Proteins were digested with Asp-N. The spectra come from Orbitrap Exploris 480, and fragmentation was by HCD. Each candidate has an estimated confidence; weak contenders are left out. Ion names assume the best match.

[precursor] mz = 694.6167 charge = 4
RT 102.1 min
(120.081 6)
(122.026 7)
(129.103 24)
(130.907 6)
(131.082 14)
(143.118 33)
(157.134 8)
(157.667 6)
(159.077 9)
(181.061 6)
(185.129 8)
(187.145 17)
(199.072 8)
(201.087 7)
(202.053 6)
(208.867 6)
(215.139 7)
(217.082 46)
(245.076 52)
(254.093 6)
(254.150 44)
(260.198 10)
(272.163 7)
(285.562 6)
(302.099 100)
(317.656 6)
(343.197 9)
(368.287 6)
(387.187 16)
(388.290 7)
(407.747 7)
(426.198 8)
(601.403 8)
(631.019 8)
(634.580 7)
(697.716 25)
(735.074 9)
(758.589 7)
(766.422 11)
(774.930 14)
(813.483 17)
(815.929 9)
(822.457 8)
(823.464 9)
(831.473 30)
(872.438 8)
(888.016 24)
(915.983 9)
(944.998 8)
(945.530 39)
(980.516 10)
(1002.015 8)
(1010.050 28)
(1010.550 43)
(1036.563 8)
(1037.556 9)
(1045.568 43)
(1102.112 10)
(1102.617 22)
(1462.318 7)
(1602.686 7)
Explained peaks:
y2 +KI 260.198
y3 +K 388.290
y5 +VN 601.403
y7 +PD 813.483
y13++ 774.930
y14++ +L 831.473
y15++ +L 888.016
y16++ +N[+0.9840] 945.530
y17++ +E 1010.050
y18++ +A 1045.568
y19++ +L 1102.112
y19+++ 735.074
b2 +DE 245.076
b3 +G 302.099
y13-NH3++ 766.422
y18-H2O++ 1036.563
a2 217.082
int GT-CO 131.082
int LA-CO 157.134
int GT 159.077
int LA 185.129
int TL-CO 187.145
int AE 201.087
int TL 215.139
int IGT-H2O 254.150
int IGT 272.163
int GTLA 343.197
int PDVN 426.198
y17++ M+1 1010.550
y19++ M+1 1102.617
Ranked matches:
#1 DEGIGTLAEN[+0.9840]LLEALREHPDVNKKI, 99%
Modifications: deamidation on N10
Monoisotopic mass: 2774.4450 Da
Mass error: -2.6 ppm
Backbone bonds with an ion: 13 of 24
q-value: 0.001
Order taken from the database: D1-E2, I4-T6, E13-H18, P19-D20, V21-N22, K24-I25